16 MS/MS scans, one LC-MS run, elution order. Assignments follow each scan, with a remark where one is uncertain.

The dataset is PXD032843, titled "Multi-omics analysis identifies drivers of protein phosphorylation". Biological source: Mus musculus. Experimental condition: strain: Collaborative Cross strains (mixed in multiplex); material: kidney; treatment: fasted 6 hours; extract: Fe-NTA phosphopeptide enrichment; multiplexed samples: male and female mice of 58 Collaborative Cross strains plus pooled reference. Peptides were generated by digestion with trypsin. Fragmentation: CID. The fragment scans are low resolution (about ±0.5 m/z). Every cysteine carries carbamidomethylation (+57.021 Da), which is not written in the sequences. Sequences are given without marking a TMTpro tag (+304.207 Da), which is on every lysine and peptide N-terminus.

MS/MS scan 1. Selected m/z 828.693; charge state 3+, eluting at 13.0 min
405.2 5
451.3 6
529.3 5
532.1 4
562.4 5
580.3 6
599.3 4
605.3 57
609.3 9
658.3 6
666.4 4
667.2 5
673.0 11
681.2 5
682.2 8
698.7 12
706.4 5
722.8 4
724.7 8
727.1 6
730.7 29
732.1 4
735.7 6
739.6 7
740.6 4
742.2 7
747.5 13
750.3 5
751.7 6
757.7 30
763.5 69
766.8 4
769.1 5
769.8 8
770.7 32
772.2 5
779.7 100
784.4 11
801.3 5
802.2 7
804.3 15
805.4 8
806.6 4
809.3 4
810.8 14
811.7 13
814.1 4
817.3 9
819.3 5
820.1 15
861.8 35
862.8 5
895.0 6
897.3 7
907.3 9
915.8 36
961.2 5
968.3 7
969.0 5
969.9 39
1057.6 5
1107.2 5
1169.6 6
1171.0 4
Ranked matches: {"QQYSDQDYHS[Phospho]S[Phospho]TEK": "60%", "QQYSDQDYHS[Phospho]ST[Phospho]EK": "15%", "QQYSDQDY[Phospho]HSS[Phospho]TEK": "10%", "QQYSDQDY[Phospho]HS[Phospho]STEK": "5%"}
Protein's organism: Mus musculus | Precursor neutral mass: 2483.057 Da
Peak assignments, assuming the first: y1 (451.3), y2 (580.3), y9 2+ (779.7), b7 (1169.6), y2-H2O (562.4), y4-H3PO4 (750.3), y9-H3PO4 2+ (730.7), b3-H2O (706.4), b10-H3PO4 2+ (769.8), a1 (405.2), y7-H3PO4 2+ or y12-H3PO4 3+ (609.3)

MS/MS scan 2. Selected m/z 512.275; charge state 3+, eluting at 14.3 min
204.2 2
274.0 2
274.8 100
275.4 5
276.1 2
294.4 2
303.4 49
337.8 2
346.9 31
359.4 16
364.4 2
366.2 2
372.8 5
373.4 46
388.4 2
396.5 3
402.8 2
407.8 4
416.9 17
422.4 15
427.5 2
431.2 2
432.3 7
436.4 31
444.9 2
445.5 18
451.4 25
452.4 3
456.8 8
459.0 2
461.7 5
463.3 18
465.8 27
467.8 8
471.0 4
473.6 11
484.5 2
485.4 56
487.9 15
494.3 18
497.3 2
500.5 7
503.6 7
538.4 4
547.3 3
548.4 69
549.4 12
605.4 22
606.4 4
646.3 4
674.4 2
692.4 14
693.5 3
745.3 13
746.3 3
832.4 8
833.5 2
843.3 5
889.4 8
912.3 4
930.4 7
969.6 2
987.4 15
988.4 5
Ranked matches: {"NTGS[Phospho]VSGPK": "75%", "NT[Phospho]GSVSGPK": "25%"}
Protein's organism: Mus musculus | Precursor neutral mass: 1533.803 Da
Peak assignments, assuming the first: y1 (451.4), y2 (548.4), y2 2+ (274.8), y3 (605.4), y3 2+ (303.4), y4 (692.4), y4 2+ (346.9), b4 2+ (372.8), b5 (843.3), b5 2+ (422.4), b6 (930.4), b6 2+ (465.8), b7 (987.4), b7 2+ (494.3), b4-H3PO4 (646.3), b5-H3PO4 (745.3), b5-H3PO4 2+ (373.4), b6-H3PO4 (832.4), b6-H3PO4 2+ (416.9), b6-H2O 2+ (456.8), b7-H3PO4 (889.4), b7-H3PO4 2+ (445.5), b7-H2O 2+ (485.4), y1 isotope (452.4), y2 isotope (549.4), y3 isotope (606.4), y4 isotope (693.5), b5-H3PO4 isotope (746.3), b6-H3PO4 isotope (833.5), b7 isotope (988.4)

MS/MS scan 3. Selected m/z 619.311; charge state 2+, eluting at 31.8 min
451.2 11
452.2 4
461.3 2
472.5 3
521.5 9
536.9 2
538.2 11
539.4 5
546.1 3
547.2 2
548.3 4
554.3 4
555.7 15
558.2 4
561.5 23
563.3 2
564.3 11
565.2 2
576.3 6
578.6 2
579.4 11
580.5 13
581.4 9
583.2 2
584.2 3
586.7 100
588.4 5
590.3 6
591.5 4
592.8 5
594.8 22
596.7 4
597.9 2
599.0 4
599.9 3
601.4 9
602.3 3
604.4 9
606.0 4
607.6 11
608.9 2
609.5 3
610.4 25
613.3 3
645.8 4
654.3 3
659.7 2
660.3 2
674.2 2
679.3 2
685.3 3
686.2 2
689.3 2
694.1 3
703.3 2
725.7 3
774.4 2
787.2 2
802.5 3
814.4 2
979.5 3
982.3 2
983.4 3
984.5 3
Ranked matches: {"S[Phospho]SDILYR": "55%", "SS[Phospho]DILYR": "35%"}
Protein's organism: Mus musculus | Precursor neutral mass: 1236.607 Da
Peak assignments, assuming the first: y3 (451.2), y4 (564.3), b3 (674.2), b2-H3PO4 (461.3), b3-H3PO4 (576.3), b5-H3PO4 (802.5), prec-H2O 2+ (610.4), y3 isotope (452.2), y4 isotope (565.2)

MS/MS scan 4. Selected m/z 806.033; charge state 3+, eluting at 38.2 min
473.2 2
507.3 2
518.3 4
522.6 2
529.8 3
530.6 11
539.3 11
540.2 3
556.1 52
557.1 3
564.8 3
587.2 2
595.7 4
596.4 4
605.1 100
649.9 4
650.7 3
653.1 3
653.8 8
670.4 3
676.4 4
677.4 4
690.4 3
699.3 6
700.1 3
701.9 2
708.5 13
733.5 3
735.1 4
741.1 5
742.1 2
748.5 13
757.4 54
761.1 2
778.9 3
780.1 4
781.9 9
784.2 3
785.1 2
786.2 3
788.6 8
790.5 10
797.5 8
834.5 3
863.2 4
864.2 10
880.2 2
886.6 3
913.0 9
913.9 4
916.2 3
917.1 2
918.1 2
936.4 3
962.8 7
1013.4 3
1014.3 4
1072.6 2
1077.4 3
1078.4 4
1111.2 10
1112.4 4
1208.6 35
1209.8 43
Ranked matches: {"NVSAGTQDMPPPPS[Phospho]DYAER": "95%"}
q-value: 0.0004 | Protein's organism: Mus musculus | Precursor neutral mass: 2415.077 Da | Stretches of unproven order: N1-V2, S3-A4, Q7-D8, M9-P10, P12-R19
Peak assignments: y8 (1014.3), y9 (1111.2), y11 2+ (670.4), b2 (518.3), b4 (676.4), b5 (733.5), b6 (834.5), b8 (1077.4), b8 2+ (539.3), y9 2+ or y10-H3PO4 2+ (556.1), y10 or b9 (1208.6), y9 isotope (1112.4)

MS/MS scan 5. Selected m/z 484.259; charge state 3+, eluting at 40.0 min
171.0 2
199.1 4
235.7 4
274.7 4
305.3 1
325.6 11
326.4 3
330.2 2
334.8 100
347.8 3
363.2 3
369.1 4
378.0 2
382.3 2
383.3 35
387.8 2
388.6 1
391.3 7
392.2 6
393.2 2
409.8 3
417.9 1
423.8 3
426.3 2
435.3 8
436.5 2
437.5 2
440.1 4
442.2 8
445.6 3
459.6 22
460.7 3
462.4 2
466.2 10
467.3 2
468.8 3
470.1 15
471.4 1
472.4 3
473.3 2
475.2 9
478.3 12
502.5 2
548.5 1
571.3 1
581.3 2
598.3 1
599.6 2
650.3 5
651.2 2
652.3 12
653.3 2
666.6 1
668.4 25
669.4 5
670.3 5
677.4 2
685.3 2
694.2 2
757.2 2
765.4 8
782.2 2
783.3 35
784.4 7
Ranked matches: {"T[Phospho]PSLPTPPTR": "30%", "LYSNLLTS[Phospho]R": "25%", "LYSNLLT[Phospho]SR": "10%", "other": "35%"}
Precursor neutral mass: 1449.755 Da
Peak assignments, assuming the first: y4 (470.1), y6 (668.4), y6 2+ (334.8), y7 2+ (391.3), b3 (670.3), b4 (783.3), y6-H2O 2+ (325.6), b3-H2O (652.3), b4-H2O (765.4), b6-H3PO4 2+ (442.2), prec-H2O 3+ (478.3), b3-H2O isotope (653.3), y6 isotope (669.4), b4 isotope (784.4)

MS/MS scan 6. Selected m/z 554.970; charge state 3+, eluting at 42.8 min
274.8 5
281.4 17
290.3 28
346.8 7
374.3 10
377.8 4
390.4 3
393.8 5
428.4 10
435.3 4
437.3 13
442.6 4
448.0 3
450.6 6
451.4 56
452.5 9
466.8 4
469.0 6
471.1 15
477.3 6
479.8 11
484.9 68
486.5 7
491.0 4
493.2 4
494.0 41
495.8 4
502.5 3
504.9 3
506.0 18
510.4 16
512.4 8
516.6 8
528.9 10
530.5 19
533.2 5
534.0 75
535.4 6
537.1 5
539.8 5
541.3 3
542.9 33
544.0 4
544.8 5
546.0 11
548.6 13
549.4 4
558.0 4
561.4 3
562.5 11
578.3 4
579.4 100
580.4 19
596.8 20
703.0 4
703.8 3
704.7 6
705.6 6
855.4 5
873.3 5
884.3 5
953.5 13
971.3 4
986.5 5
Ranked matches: {"S[Phospho]PSIDSIQK": "85%", "SPS[Phospho]IDSIQK": "10%"}
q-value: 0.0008 | Precursor neutral mass: 1661.888 Da | Stretches of unproven order: P2-I4
Peak assignments, assuming the first: y1 (451.4), y2 (579.4), y2 2+ (290.3), y4 2+ (390.4), y5 2+ (448.0), y8 2+ (596.8), b5 (884.3), b6 (971.3), b7 2+ (542.9), y2-H2O (561.4), y2-NH3 (562.5), b5-H3PO4 2+ (393.8), b6-H2O (953.5), b6-H3PO4 2+ (437.3), b7-H3PO4 (986.5), b7-H3PO4 2+ (494.0), b7-H2O 2+ (534.0), b8-H3PO4 2+ (558.0), a2 (541.3), y1 isotope (452.5), y2 isotope (580.4)

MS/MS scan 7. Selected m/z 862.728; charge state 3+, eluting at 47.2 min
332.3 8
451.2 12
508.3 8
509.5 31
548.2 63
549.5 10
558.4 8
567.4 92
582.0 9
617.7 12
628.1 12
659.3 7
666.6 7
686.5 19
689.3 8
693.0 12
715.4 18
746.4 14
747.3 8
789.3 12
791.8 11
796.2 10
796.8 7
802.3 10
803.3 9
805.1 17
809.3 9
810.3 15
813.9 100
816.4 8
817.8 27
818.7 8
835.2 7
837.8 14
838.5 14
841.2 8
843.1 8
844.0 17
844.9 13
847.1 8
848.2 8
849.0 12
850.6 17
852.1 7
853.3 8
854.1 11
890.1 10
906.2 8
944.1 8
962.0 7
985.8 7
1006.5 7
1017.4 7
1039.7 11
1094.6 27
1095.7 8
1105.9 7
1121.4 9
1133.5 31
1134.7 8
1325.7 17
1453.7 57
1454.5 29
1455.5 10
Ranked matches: {"DCLCQLCAQPM[Oxidation]SSS[Phospho]PK": "95%"}
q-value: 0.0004 | Precursor neutral mass: 2585.162 Da | Stretches of unproven order: D1-C4, Q5-L6, P10-S12
Peak assignments: y1 (451.2), y2 (548.2), y3 (715.4), y4 (802.3), y7 (1133.5), y7 2+ (567.4), y9 2+ (666.6), b4 (853.3), b6 (1094.6), b8 (1325.7), b9 (1453.7), b4-H2O (835.2), b6 isotope (1095.7), y7 isotope (1134.7), b9 isotope (1454.5)

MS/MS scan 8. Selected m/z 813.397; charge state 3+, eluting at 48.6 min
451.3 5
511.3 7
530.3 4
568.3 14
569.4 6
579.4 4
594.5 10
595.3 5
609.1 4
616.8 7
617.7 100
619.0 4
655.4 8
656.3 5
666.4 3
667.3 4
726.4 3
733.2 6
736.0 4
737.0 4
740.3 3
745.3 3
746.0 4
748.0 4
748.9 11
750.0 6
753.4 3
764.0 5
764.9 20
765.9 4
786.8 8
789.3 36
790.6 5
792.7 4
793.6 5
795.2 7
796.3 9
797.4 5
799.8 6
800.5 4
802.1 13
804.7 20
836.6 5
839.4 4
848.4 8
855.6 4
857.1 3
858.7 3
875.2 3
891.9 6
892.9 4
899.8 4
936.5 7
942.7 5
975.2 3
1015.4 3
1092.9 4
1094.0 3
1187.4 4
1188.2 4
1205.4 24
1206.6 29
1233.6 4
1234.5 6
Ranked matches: {"GS[Phospho]SETETEPPVTLASGPAPAR": "40%", "GSS[Phospho]ETETEPPVTLASGPAPAR": "40%", "GSSET[Phospho]ETEPPVTLASGPAPAR": "5%"}
Protein's organism: Mus musculus | Precursor neutral mass: 2437.169 Da
Peak assignments, assuming the first: y6 (568.3), y7 (655.4), y8 (726.4), y9 (839.4), y13 (1233.6), y13 2+ (617.7), b4 (745.3), b8 (1205.4), b8-H2O (1187.4), b13-H2O 2+ or b13-NH3 2+ (848.4), y6 isotope (569.4)

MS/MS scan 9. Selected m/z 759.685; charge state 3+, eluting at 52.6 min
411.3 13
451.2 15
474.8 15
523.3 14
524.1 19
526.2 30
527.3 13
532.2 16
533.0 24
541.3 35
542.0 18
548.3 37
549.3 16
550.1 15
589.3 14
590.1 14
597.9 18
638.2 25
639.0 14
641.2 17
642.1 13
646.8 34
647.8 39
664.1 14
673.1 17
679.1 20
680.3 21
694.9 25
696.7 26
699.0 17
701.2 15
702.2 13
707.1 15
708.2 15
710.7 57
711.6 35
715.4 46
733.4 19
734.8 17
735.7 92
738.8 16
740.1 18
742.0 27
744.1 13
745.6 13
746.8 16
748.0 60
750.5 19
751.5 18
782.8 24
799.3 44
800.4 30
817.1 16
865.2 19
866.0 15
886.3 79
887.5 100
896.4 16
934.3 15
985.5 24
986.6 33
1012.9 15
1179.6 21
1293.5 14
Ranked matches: {"SSSMS[Phospho]SIDLVSASDDVHR": "45%", "SSSMSS[Phospho]IDLVSASDDVHR": "20%", "SS[Phospho]SMSSIDLVSASDDVHR": "10%", "SSS[Phospho]MSSIDLVSASDDVHR": "10%"}
Protein's organism: Mus musculus | Precursor neutral mass: 2276.033 Da
Peak assignments, assuming the first: y3 (411.3), y4 (526.2), y5 (641.2), y7 (799.3), y8 (886.3), y9 (985.5), y12 2+ (664.1), b8 (1179.6), b9 2+ (646.8), b11 2+ (740.1), y14-H3PO4 2+ (742.0), b9-H3PO4 2+ (597.9), b10-H3PO4 2+ (647.8), a2 (451.2), y4 isotope (527.3)

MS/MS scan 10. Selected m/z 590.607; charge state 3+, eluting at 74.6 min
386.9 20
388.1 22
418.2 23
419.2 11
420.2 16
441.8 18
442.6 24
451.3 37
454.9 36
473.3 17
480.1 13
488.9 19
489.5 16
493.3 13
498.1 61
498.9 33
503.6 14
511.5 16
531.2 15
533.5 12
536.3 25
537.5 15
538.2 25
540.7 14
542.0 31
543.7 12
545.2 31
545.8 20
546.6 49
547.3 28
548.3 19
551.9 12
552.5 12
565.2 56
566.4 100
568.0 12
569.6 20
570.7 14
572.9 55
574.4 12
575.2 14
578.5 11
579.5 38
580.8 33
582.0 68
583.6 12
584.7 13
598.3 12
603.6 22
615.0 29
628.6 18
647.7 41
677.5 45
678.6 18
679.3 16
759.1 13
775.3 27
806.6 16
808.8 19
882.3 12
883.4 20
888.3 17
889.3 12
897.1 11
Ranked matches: {"SS[Phospho]SELGM[Oxidation]IFNER": "50%", "SSS[Phospho]ELGM[Oxidation]IFNER": "25%", "S[Phospho]SSELGM[Oxidation]IFNER": "20%"}
Protein's organism: Mus musculus | Precursor neutral mass: 1768.799 Da
Peak assignments, assuming the first: y3 (418.2), y4 (565.2), y7 (882.3), y7 2+ (441.8), b4 (775.3), b5 (888.3), b6 2+ (473.3), b7 2+ (546.6), a2 (531.2), y8 2+ or b7-H3PO4 2+ (498.1), b5 isotope (889.3)

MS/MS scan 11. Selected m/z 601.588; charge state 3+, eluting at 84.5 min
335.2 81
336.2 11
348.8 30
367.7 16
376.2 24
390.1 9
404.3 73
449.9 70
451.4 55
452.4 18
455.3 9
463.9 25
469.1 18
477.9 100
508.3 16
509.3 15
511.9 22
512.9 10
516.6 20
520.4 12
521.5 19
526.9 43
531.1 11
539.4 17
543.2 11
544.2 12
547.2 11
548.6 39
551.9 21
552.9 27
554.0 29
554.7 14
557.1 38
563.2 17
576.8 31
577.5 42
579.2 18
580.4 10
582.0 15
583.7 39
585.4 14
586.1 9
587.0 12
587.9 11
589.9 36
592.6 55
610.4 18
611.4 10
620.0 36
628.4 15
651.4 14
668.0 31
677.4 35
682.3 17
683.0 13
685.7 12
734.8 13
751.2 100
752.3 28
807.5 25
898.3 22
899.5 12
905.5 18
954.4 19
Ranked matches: {"FSAS[Phospho]QFWDDCR": "95%"}
Protein's organism: Mus musculus | Precursor neutral mass: 1801.742 Da | Stretches of unproven order: F1-S2, S4-Q5, C10-R11
Peak assignments: y2 (335.2), y5 (751.2), y5 2+ (376.2), y6 (898.3), b2 (539.4), b3 (610.4), b6 2+ (526.9), b7 2+ (620.0), b8 2+ (677.4), b9 2+ (734.8), b5-H3PO4 2+ (404.3), b6-H3PO4 (954.4), b6-H3PO4 2+ (477.9), b8-H3PO4 2+ (628.4), y6 2+ or y3 (449.9), y5 isotope (752.3)

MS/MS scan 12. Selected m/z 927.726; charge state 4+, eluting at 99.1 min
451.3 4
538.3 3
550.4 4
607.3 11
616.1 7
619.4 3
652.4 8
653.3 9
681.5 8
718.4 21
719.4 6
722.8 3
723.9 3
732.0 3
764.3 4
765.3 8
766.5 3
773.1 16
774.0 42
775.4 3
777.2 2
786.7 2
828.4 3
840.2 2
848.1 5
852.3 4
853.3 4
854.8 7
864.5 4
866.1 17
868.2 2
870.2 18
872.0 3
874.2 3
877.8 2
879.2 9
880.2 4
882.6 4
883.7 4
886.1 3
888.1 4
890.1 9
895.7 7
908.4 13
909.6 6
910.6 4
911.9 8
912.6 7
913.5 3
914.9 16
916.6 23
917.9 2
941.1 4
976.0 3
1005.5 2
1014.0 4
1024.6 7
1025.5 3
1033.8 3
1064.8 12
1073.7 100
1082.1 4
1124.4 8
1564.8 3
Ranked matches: {"QSVVPSQSLMTTPPAS[Phospho]PQSFGSGSLSINSK": "45%", "QSVVPSQSLMTTPPASPQS[Phospho]FGSGSLSINSK": "15%", "QSVVPSQSLMTTPPASPQSFGSGS[Phospho]LSINSK": "10%", "QSVVPSQSLMTTPPASPQSFGS[Phospho]GSLSINSK": "10%", "other": "20%"}
Precursor neutral mass: 3706.875 Da
Peak assignments, assuming the first: y1 (451.3), y2 (538.3), y3 (652.4), y4 (765.3), b3 (619.4), b4 (718.4), b10 2+ (681.5), b15 2+ (914.9), b4 isotope (719.4), y4 isotope (766.5)

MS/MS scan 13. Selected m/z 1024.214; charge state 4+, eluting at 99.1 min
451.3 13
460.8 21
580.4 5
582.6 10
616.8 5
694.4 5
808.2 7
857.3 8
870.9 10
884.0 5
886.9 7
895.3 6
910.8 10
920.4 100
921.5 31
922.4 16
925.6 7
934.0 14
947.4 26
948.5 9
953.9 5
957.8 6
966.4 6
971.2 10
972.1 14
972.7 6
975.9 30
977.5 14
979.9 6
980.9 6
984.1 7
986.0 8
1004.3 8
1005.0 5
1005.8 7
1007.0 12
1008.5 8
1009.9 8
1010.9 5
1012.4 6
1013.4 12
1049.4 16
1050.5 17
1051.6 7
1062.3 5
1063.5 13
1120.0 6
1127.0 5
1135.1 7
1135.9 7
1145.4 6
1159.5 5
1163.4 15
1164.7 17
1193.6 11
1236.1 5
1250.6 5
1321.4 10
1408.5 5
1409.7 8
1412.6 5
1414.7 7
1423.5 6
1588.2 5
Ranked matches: {"DTVNNVDTSS[Phospho]SDFTMLQEM[Oxidation]EEASLEPENEK": "25%", "DTVNNVDTSS[Phospho]SDFTM[Oxidation]LQEMEEASLEPENEK": "20%", "DTVNNVDTSSS[Phospho]DFTM[Oxidation]LQEMEEASLEPENEK": "15%", "DTVNNVDTS[Phospho]SSDFTM[Oxidation]LQEMEEASLEPENEK": "10%", "other": "30%"}
Precursor neutral mass: 4092.827 Da
Peak assignments, assuming the first: y1 (451.3), y2 (580.4), y3 (694.4), y5 (920.4), y5 2+ (460.8), y6 (1049.4), y17 2+ (1164.7), b6 (947.4), b7 (1062.3), b8 (1163.4), b9 (1250.6), y5 isotope (921.5), b6 isotope (948.5)

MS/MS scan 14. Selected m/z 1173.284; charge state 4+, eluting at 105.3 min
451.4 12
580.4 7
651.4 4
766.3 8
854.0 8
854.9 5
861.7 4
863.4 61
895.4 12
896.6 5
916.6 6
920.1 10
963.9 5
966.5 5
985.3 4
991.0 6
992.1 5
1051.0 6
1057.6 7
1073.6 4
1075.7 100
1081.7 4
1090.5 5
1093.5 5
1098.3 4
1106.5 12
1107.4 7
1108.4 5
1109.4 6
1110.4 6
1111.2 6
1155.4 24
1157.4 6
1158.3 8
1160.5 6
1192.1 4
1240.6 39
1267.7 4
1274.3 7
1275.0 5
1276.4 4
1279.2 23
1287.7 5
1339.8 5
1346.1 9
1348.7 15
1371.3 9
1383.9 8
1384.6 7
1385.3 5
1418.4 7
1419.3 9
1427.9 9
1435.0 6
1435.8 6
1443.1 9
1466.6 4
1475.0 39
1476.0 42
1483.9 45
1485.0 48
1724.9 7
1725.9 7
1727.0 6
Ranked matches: {"LEDQMQEDREEGS[Phospho]FTEGLSEASLPSGLMEGSAEDAEK": "70%", "LEDQMQEDREEGSFT[Phospho]EGLSEASLPSGLMEGSAEDAEK": "10%", "other": "20%"}
Precursor neutral mass: 4689.107 Da
Peak assignments, assuming the first: y1 (451.4), y2 (580.4), y3 (651.4), y4 (766.3), y5 (895.4), y8 (1110.4), y14 (1724.9), y14 2+ (863.4), b15 2+ (1090.5), b16 2+ (1155.4), b21 2+ (1383.9), y8-NH3 (1093.5), y24-H2O 2+ (1371.3), y26-H3PO4 2+ (1443.1), b14-H3PO4 2+ (991.0), b23-H3PO4 2+ (1435.0), b23-H2O 2+ (1475.0), y19 2+ or b16-H3PO4 2+ (1106.5), b23 2+ or y11 (1483.9), y5 isotope (896.6), y14 isotope (1725.9)

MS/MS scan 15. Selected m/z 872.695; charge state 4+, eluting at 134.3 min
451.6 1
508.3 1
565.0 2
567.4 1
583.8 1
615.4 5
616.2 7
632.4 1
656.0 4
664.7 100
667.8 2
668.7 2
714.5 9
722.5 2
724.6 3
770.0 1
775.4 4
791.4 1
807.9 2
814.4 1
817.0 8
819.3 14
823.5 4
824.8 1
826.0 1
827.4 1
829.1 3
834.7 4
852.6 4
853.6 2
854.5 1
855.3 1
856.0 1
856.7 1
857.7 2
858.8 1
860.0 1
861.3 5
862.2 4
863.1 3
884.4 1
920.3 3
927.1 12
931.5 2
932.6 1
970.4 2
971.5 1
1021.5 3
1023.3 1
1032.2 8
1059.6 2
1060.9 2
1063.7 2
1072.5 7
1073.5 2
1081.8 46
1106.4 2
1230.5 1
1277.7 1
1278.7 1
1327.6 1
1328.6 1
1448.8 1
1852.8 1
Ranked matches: {"EAEALLQSMGLTTDSPIVPPPM[Oxidation]S[Phospho]PSSK": "95%"}
Protein's organism: Mus musculus | Precursor neutral mass: 3486.751 Da | Stretches of unproven order: E1-Q7, S8-T13, D14-S15, P16-S23, P24-K27
Peak assignments: y4 (722.5), y12 2+ (819.3), y14 2+ (920.3), b7 (1059.6), y5-H3PO4 (791.4), y9-H3PO4 2+ (615.4), y9 2+ or y10-H3PO4 2+ (664.7)

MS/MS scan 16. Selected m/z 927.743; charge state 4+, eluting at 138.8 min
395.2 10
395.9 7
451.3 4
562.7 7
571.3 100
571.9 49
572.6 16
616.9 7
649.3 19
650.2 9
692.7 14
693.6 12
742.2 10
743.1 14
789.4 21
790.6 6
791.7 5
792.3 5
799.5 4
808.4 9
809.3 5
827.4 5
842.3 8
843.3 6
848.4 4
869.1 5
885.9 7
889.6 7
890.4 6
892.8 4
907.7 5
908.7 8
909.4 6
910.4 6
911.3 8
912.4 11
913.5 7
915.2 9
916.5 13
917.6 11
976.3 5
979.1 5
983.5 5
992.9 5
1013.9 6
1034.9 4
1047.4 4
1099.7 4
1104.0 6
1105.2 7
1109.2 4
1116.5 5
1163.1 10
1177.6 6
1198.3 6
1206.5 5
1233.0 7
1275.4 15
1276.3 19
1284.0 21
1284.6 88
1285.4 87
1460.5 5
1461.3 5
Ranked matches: {"T[Phospho]PESFLGPNAALVDLDSLVSRPGPTPPGSK": "55%", "TPES[Phospho]FLGPNAALVDLDSLVSRPGPTPPGSK": "30%"}
Protein's organism: Mus musculus | Precursor neutral mass: 3706.943 Da
Peak assignments, assuming the first: y1 (451.3), y5 (789.4), y5 2+ (395.2), y9 2+ (571.3), y10 2+ (649.3), b7 (1116.5), b19 2+ (1163.1), b21 2+ (1284.6), b5-H3PO4 (848.4), b21-H2O 2+ (1275.4), y4 or y11 2+ (692.7)